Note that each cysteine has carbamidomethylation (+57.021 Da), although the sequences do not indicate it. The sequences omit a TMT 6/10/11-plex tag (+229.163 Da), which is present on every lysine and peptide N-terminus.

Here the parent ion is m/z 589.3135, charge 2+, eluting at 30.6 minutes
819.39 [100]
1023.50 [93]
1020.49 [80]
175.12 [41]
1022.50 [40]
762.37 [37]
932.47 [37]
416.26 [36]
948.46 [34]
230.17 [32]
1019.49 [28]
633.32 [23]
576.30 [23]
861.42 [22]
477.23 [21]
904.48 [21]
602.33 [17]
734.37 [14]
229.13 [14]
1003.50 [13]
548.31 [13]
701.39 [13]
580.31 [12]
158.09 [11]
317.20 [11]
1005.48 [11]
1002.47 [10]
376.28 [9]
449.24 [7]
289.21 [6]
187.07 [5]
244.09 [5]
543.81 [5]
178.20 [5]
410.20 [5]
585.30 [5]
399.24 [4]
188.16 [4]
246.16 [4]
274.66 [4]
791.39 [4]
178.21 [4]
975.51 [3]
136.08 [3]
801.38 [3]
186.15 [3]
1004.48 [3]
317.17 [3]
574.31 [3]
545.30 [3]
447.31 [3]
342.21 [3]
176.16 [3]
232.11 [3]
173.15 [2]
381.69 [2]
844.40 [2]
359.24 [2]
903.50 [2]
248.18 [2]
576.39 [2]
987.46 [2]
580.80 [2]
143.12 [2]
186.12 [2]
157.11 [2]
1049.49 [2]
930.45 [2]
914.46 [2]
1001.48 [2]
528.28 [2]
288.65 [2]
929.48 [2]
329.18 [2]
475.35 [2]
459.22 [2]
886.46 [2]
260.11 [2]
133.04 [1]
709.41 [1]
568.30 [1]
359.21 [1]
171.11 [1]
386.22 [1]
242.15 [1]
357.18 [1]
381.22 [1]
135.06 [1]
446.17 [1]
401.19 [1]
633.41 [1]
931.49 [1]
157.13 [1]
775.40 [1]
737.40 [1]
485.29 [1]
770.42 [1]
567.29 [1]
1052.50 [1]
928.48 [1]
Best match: SCVGEGLAR
Probability: 99%
Mods: only the fixed ones | Calculated mass: 1176.6124 Da | Mass error: +0.0 ppm | Share of listed intensity explained: 59% | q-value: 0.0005 | Species: Mus musculus | Observed mass: 1176.612 Da | Residues whose order the peaks leave open: none
Ions assigned: 819.39 is b6, 175.12 is y1, 762.37 is b5, 932.47 is b7, 416.26 is y4, 230.17 is tag ion, 633.32 is b4, 576.30 is b3, 861.42 is y8, 477.23 is b2, 904.48 is a7, 602.33 is y6, 734.37 is a5, 229.13 is y2-NH3, 1003.50 is b8, 548.31 is a3, 701.39 is y7, 580.31 is p-H2O 2+, 158.09 is y1-NH3, 317.20 is b1, 449.24 is a2, 289.21 is a1, 187.07 is internal GE, 244.09 is internal GEG, 585.30 is y6-NH3, 399.24 is y4-NH3, 246.16 is y2, 791.39 is a6, 975.51 is a8, 801.38 is b6-H2O, 545.30 is y5, 342.21 is y3-NH3, 232.11 is internal CV-CO, 844.40 is y8-NH3, 359.24 is y3, 580.80 is p-NH3 2+, 143.12 is internal GL-CO, 157.11 is y1-H2O, 914.46 is b7-H2O, 528.28 is y5-NH3, 459.22 is b2-H2O, 260.11 is internal CV, 133.04 is C(cam) immonium, 171.11 is internal GL, 242.15 is internal GLA, 357.18 is internal GEGL, 446.17 is internal CVGE

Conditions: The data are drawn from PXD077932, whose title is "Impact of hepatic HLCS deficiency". Source species: Mus musculus. Experimental condition: run type: fraction series; material: liver; genotype: Hlcs floxed; time: 24 h fasted; tmt mix: eGFP-injected control and iCre-injected Hlcs liver knockout; fraction: 22. enzyme=trypsin. Instrument: Orbitrap Fusion Lumos; fragmentation: HCD.